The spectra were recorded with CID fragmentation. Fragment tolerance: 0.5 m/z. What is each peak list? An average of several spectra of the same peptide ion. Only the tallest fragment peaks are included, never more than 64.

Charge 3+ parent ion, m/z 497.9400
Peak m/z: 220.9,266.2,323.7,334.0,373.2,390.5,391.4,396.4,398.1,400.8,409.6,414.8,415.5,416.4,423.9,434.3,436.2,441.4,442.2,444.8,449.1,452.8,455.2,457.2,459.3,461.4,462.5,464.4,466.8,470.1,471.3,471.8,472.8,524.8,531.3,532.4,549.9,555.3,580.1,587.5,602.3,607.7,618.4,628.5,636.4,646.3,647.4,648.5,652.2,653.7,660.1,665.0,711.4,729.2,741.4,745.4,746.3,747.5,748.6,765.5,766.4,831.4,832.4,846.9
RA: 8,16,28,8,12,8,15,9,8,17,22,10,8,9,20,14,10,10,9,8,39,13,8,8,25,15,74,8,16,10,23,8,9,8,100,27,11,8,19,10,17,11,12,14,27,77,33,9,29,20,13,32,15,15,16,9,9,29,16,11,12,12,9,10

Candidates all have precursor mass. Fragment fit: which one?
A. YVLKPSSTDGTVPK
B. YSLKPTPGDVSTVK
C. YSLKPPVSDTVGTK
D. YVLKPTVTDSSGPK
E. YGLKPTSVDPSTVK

E
Matched b and y ions stand at 2 for A, 3 for B, 1 for C, 2 for D and 20 for E.

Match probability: 99%
Fragment ions:
ion	m/z
y4	434.3
y5	531.3
y6	646.3
y7	745.4
y7²⁺	373.2
y11²⁺	580.1
y12²⁺	636.4
y13²⁺	665.0
b3	334.0
b4	462.5
b7	747.5
b8²⁺	423.9
y5 13C	532.4
y6 13C	647.4
b7 13C	748.6